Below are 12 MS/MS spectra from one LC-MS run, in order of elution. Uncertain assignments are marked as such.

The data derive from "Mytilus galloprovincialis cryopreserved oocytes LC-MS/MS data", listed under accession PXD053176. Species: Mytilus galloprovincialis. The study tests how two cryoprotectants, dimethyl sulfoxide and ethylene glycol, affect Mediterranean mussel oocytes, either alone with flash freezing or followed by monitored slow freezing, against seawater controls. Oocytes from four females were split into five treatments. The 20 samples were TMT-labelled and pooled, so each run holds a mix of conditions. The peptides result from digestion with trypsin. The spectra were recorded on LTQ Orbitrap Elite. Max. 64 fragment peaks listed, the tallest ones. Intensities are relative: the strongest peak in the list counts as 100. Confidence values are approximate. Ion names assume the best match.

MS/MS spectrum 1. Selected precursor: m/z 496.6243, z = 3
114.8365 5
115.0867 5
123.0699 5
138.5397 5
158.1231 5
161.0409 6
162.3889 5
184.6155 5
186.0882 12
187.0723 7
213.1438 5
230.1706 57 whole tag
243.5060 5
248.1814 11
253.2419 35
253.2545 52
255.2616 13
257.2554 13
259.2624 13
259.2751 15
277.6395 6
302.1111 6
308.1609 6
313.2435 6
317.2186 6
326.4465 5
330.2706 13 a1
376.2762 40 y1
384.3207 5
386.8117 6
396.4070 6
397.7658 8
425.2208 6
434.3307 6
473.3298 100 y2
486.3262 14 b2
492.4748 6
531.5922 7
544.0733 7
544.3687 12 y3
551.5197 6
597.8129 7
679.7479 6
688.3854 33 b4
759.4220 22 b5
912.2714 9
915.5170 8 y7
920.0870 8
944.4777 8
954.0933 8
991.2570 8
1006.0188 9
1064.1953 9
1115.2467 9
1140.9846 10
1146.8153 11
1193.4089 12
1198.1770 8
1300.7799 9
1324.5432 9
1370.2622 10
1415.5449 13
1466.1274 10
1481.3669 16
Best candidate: K[TMT6plex]QSDANAAPK[TMT6plex], fairly high; else [TMT6plex]-KQSDANAAPK[TMT6plex], very low
The peaks do not settle the modification site.
Molecular formula: C58[13C]8H112N16[15N]2O20
Error: +0.1 ppm
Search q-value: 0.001
Protein match: T-complex protein 1 subunit gamma (MGAL_10B045518, A0A8B6E7D7)
Residues: 518-527

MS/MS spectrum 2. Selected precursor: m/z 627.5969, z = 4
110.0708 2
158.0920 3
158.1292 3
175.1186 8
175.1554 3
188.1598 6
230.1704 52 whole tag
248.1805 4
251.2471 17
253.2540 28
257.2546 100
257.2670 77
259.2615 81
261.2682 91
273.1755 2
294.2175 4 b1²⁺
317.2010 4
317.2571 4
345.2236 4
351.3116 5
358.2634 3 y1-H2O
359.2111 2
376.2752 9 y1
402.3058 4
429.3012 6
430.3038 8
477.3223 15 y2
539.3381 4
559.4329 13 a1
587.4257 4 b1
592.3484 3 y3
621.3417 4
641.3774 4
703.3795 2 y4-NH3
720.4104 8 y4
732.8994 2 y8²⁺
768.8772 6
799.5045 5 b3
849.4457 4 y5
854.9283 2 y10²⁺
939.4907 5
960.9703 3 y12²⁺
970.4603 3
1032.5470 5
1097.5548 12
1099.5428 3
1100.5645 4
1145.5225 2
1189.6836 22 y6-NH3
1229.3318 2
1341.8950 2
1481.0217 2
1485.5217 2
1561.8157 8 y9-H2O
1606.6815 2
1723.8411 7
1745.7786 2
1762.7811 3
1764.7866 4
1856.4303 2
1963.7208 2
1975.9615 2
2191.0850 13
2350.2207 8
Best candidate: [TMT6plex]-K[TMT6plex]PDEDEEK[TMT6plex]EQDTK[TMT6plex], low

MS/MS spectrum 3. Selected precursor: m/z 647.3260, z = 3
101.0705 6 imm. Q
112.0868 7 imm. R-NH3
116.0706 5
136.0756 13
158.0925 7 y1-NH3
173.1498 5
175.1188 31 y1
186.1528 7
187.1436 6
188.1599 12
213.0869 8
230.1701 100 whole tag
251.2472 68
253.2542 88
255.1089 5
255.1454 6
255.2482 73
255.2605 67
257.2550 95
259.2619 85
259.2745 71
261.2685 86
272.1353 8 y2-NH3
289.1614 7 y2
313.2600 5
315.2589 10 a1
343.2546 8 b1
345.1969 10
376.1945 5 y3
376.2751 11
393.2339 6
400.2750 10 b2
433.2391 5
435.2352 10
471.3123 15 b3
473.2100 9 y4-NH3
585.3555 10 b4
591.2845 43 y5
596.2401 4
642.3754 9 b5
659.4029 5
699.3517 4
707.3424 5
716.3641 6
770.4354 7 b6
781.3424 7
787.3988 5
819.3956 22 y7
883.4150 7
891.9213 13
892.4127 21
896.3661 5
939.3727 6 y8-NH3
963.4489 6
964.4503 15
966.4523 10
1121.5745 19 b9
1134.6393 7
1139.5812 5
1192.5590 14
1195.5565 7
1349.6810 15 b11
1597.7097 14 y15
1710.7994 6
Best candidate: [TMT6plex]-IGANGQTIDIDTNSNR with a sodium ion in place of a proton (+21.982 Da) (unlocalised), fairly high
Protein match: Hemicentin (MGAL_10B047027, A0A8B6FU41)
Residues: 977-992

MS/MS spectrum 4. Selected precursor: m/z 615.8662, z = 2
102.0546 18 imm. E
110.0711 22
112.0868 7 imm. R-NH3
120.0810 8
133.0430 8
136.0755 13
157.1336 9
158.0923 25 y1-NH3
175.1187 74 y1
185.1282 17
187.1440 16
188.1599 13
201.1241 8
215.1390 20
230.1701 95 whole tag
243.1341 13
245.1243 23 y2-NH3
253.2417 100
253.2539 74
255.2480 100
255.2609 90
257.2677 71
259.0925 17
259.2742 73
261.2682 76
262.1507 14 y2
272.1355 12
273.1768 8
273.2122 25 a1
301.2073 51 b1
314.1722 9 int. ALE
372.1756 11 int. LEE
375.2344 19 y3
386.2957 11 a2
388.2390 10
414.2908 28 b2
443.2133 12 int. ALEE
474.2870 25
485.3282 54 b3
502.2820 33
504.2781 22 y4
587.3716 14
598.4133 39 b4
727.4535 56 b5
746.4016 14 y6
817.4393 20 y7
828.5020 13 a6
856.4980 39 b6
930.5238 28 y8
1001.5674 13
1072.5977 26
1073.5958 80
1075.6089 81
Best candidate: [TMT6plex]-AIALEEISR, high
Molecular formula: C51[13C]4H96N13[15N]O17
Error: -0.3 ppm
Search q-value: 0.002

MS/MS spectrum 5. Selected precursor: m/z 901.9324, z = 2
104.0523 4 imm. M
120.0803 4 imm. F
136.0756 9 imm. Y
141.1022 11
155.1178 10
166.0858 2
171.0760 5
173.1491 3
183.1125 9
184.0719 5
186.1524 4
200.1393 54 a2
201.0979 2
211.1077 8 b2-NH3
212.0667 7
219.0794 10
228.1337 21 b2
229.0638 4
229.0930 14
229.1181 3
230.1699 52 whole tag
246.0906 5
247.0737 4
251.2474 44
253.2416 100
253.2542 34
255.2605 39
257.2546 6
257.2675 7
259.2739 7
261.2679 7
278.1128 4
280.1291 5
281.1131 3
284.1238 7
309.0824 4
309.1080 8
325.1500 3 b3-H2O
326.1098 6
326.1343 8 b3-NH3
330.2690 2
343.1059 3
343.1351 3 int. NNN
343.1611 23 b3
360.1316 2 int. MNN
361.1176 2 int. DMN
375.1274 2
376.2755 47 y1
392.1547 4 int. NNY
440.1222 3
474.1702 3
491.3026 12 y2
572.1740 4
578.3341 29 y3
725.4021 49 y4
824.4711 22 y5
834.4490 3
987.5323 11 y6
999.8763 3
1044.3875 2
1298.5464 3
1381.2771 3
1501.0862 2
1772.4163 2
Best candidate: NIDMNNNYVFSDK[TMT6plex], high
Molecular formula: C75[13C]4H120N19[15N]O26S
Error: -0.3 ppm
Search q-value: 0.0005
Protein match: Hemicentin (MGAL_10B080493, A0A8B6D6P0)
Residues: 1861-1873

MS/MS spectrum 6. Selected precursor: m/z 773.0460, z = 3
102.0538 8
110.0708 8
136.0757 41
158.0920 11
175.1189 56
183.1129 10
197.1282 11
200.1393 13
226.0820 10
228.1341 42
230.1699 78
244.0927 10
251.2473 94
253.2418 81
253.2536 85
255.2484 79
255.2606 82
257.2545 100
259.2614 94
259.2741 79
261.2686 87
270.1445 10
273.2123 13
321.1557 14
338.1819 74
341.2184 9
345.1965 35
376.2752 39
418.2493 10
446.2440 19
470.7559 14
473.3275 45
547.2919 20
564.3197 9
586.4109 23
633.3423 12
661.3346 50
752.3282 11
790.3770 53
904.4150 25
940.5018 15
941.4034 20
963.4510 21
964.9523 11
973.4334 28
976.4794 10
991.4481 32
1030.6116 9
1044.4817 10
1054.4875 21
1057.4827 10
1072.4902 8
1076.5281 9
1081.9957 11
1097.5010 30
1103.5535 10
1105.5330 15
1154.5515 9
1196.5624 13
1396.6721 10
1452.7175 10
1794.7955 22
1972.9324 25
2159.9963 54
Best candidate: no confident match

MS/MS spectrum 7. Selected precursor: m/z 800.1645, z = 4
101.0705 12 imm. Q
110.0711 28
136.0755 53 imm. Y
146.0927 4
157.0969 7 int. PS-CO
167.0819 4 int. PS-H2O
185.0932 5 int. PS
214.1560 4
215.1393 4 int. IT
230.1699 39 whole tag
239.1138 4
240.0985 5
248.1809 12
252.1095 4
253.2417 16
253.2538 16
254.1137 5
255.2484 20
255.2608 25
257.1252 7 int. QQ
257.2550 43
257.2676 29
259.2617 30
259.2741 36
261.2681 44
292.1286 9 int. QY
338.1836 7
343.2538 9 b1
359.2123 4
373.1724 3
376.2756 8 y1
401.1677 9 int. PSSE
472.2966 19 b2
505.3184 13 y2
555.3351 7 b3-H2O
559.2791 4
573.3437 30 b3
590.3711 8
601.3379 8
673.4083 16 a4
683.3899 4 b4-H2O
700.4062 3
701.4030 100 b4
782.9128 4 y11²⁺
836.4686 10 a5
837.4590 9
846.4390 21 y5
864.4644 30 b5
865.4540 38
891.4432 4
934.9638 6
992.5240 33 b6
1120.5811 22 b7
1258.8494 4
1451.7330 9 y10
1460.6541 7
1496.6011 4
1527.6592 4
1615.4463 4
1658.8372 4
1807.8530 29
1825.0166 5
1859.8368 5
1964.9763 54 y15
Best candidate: [TMT6plex]-LETQYQQLPSSEITFSNRPEN[Deamidated]EK[TMT6plex], fairly high
Molecular formula: C134[13C]8H223N33[15N]2O48
Error: -0.2 ppm
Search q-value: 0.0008
Protein match: Vitellinogen open beta-sheet domain-containing protein (MGAL_10B011716, A0A8B6HL13)
Residues: 1271-1293

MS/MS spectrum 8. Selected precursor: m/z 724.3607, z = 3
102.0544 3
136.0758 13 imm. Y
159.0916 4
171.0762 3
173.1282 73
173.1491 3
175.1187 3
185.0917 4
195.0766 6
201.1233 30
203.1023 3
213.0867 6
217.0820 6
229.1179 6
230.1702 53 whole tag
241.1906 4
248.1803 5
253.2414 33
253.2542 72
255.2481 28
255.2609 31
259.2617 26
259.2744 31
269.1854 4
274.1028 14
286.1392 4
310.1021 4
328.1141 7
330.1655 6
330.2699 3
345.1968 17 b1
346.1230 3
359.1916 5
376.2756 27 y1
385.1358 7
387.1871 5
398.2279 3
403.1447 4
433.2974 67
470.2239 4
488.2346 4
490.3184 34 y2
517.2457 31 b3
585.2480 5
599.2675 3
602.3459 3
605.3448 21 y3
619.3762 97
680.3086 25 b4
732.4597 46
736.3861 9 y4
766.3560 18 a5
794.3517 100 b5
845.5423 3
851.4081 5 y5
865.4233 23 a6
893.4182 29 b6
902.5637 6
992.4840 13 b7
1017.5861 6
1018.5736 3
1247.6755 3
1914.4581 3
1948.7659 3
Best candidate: [TMT6plex]-N[Deamidated]GDYNVVINTDMN[Deamidated]NK[TMT6plex], high
Molecular formula: C86[13C]8H149N21[15N]2O33S
Error: -0.7 ppm
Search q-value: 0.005
Protein match: Vitellogenin domain-containing protein (MGAL_10B076141, A0A8B6HLJ4)
Residues: 1299-1313

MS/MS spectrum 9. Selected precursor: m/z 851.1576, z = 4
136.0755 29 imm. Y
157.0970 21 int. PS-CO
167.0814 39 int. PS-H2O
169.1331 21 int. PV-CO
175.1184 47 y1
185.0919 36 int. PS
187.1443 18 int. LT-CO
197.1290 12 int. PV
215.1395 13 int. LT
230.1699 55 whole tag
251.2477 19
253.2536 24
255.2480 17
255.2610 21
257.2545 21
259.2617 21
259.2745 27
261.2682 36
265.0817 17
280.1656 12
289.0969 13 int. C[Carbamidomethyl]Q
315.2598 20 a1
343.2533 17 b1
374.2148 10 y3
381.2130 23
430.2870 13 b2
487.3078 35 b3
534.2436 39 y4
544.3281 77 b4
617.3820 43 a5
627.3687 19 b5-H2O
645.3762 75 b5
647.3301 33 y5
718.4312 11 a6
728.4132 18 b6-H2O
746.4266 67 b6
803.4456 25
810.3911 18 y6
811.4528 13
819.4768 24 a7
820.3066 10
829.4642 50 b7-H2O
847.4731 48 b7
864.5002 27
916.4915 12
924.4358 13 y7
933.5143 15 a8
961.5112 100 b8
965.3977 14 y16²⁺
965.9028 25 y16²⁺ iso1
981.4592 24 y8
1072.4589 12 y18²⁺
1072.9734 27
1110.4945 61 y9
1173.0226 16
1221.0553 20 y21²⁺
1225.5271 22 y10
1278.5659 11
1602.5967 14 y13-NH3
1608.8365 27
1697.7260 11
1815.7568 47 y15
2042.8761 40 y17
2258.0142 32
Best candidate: [TMT6plex]-LSGGTTTNPSLTINPVEQDDEGNYIC[Carbamidomethyl]QAR + a sodium ion in place of a proton (+21.982 Da) (site open), fairly high
Protein match: Hemicentin (MGAL_10B047027, A0A8B6FU41)
Residues: 2207-2235

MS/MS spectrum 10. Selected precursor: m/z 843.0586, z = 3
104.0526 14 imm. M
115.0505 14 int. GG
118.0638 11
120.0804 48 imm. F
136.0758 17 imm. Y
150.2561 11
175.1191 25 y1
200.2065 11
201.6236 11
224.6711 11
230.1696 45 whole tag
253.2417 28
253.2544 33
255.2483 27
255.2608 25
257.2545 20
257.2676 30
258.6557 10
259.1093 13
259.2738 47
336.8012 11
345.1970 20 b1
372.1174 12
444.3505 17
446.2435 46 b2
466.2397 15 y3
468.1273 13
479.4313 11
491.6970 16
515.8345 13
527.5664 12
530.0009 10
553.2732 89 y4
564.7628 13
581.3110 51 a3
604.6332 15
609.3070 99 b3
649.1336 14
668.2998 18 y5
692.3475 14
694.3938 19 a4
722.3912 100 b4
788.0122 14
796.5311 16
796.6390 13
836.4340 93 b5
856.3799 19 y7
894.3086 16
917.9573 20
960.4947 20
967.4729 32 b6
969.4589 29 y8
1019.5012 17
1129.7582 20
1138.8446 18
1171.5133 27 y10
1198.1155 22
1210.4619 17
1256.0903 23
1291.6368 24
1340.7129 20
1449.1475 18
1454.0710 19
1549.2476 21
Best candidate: [TMT6plex]-DTYINMGGQFN[Deamidated]SLSTN[Deamidated]SYQR, fairly high
Molecular formula: C105[13C]4H164N27[15N]O39S
Error: +0.2 ppm
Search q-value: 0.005
Protein match: VWFD domain-containing protein (MGAL_10B092382A, A0A8B6HNF8)
Residues: 2397-2416

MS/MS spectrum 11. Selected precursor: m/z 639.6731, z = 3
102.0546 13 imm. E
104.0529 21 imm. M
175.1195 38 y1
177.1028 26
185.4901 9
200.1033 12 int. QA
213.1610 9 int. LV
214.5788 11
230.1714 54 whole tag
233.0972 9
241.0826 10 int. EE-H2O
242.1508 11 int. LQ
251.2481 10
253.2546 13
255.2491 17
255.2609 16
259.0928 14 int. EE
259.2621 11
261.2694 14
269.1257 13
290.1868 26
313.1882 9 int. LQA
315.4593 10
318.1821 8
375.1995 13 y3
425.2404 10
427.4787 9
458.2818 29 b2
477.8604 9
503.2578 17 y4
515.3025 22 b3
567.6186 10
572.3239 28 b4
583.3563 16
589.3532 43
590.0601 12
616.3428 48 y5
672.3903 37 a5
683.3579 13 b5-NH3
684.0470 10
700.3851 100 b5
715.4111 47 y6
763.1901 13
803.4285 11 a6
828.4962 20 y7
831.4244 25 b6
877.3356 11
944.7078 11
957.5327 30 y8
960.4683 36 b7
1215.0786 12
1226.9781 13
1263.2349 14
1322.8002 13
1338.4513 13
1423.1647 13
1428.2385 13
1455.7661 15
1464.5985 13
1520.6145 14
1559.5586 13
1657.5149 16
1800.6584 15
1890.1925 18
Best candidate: [TMT6plex]-IN[Deamidated]GGQMEELVLQAER, fairly high
Molecular formula: C78[13C]4H138N21[15N]O28S
Error: +5.1 ppm
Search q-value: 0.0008
Protein match: NADH dehydrogenase (Ubiquinone) 1 alpha subcomplex subunit 5 (MGAL_10B064617, A0A8B6FVU5)
Residues: 85-99

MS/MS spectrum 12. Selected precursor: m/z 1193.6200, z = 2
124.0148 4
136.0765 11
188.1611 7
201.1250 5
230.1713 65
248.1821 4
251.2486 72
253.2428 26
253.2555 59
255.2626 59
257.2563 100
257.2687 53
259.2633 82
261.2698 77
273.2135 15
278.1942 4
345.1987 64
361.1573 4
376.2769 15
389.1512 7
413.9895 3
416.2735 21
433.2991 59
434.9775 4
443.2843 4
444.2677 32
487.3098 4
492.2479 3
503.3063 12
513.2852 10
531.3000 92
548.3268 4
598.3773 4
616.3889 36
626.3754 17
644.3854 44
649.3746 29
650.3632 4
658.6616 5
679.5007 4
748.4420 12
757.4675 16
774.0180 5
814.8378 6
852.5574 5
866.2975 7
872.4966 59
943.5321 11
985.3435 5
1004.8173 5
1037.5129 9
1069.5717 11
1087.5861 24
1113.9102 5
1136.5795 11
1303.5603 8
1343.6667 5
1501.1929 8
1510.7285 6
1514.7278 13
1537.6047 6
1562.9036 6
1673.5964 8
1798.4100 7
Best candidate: no reliable match